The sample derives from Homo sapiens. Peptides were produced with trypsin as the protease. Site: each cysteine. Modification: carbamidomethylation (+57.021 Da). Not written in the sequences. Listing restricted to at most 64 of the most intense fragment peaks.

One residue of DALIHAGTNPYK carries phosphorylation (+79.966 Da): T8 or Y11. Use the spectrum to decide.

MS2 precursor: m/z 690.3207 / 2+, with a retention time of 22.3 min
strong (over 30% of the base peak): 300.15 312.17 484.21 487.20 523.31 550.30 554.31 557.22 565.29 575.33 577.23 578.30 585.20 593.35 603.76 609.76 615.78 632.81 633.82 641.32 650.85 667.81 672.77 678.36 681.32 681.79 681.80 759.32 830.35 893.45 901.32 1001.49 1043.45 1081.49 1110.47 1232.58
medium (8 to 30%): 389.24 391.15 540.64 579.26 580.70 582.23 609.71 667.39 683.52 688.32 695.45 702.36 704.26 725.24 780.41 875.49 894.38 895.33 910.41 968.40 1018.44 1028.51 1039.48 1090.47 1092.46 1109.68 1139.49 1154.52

The site is Y11, and the peptide is written DALIHAGTNPY[+79.9663]K. A fit to y3 at 487.20 and b9 at 893.45 is obtained with Y11 and not with T8.

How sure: very strong
What each peak is: 300.15 b3, 484.21 y8²⁺, 487.20 y3, 550.30 b5, 632.81 y11²⁺, 641.32 precursor-H3PO4²⁺, 678.36 b7, 681.32 precursor-H2O²⁺, 681.80 precursor-NH3²⁺, 759.32 y6, 830.35 y7, 893.45 b9